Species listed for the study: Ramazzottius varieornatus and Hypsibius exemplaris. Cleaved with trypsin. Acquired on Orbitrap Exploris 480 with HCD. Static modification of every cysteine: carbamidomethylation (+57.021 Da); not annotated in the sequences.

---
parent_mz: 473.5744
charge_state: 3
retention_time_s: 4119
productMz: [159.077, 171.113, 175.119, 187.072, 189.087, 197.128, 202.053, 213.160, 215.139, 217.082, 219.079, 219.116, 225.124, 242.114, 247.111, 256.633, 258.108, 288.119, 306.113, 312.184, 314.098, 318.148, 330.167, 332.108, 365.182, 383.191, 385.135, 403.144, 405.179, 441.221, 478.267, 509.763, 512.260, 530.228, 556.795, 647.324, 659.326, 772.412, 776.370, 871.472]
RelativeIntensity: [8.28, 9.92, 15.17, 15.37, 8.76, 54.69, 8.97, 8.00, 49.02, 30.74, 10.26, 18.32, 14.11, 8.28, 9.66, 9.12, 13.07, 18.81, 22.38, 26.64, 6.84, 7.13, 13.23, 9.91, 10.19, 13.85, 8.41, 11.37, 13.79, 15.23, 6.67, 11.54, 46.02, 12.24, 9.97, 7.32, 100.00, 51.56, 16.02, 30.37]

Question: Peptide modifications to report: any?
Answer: Yes, as follows: oxidation on M5.

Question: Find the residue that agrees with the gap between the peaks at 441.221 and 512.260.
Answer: Delta = 71.039; match: alanine (A) (residue mass 71.037).

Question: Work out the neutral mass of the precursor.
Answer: A neutral mass of 1417.701 Da follows from (m/z − 1.00728) × 3.

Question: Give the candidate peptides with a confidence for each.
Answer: ELSAM[+15.9949]VIFAEHR (99%)

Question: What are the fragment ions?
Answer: 659.33 [y5], 772.41 [y6], 215.14 [a2], 512.26 [y4], 871.47 [y7], 306.11 [int(SAM[+15.9949])], 219.12 [int(M[+15.9949]V-CO)], 441.22 [y3], 175.12 [y1], 225.12 [b2-H2O], 383.19 [b4-H2O], 405.18 [int(SAM[+15.9949]V)], 330.17 [b3], 530.23 [b5-H2O], 509.76 [y8^2], 219.08 [int(AM[+15.9949])], 247.11 [int(M[+15.9949]V)], 256.63 [y4^2], 159.08 [int(SA)], 213.16 [int(VI)], 318.15 [int(AM[+15.9949]V)]

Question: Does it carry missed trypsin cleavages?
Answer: No site was missed.

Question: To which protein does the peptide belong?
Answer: Lysosomal Pro-X carboxypeptidase (RvY_15197-1, A0A1D1VU18, Ramazzottius varieornatus), residues 102 to 113.

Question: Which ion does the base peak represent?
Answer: m/z 659.326 represents y5, namely the last 5 residues (FAEHR), charge 1+.

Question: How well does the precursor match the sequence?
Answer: Against the calculated m/z of 473.5747, the error is -0.7 ppm.